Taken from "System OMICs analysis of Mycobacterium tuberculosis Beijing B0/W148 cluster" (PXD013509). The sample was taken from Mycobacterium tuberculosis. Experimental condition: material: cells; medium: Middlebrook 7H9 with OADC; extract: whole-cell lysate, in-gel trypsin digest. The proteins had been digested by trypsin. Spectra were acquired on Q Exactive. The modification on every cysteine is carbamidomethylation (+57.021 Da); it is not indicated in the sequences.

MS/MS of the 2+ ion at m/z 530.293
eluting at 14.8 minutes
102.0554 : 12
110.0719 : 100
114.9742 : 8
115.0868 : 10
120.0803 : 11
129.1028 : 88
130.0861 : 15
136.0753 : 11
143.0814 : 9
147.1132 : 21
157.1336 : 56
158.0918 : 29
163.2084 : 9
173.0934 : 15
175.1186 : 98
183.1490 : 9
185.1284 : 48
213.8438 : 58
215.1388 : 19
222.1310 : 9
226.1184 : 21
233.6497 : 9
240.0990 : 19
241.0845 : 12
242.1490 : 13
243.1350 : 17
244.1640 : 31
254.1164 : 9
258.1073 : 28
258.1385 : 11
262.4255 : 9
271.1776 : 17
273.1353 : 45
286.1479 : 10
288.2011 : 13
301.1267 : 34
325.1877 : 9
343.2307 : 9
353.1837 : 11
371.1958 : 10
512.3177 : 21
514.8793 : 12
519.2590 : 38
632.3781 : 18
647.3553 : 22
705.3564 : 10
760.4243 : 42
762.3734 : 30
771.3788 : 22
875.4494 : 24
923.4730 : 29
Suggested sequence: ALLDKGESAR
How sure: 99%
Also possible: none
PTMs: none
Elemental formula: C44H78N14O16
Bond coverage: 5 of 9
Organism: Mycobacterium tuberculosis
Observed mass: 1058.571 Da
Stretches of unproven order: A1-L2, G6-A9
Fragment annotation:
- 175.1186: y1
- 519.2590: y5
- 647.3553: y6
- 762.3734: y7
- 875.4494: y8
- 185.1284: b2
- 158.0918: y1-NH3
- 157.1336: a2
- 102.0554: imm(E)